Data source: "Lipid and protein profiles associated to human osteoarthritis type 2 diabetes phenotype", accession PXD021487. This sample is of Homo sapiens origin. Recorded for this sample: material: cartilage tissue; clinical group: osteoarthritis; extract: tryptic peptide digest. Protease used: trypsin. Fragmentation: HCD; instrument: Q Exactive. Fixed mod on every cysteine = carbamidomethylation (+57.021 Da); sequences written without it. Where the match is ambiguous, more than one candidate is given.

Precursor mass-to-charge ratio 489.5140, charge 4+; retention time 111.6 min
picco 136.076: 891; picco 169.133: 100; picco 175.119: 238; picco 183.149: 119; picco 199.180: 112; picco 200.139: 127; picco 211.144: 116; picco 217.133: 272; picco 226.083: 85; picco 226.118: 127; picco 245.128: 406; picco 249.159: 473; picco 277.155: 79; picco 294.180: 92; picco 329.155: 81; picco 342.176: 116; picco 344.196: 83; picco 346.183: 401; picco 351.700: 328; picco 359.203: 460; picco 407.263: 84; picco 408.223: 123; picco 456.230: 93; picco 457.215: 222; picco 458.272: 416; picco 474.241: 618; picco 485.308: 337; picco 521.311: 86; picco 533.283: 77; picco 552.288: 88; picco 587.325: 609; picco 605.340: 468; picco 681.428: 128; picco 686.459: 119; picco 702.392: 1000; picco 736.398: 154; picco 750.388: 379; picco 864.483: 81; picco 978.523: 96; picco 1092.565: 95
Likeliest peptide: IPPVNTNLENLYLQGNR [99%]
Intensity explained: 51% | Bond coverage: 11 of 16 | Protein match: Fibromodulin (FMOD, Q06828) | Residues: 308-324 | Measured neutral mass: 1954.027 Da | Residues whose order the peaks leave open: I1-P2, P3-V4, T6-N7, L8-E9, G15-N16
Explained peaks:
- 136.076: imm. Y
- 474.241: y4+
- 587.325: y5+
- 249.159: int. LY-CO
- 346.183: y3+
- 750.388: y6+
- 175.119: y1+
- 457.215: y4-NH3+
- 736.398: b7+
- 408.223: int. PPVN
- 183.149: a2+
- 211.144: b2+
- 978.523: b9+
- 1092.565: b10+
- 456.230: y4-H2O+
- 294.180: int. PPV
- 521.311: b5+
- 407.263: b4+
- 329.155: y3-NH3+
- 277.155: int. LY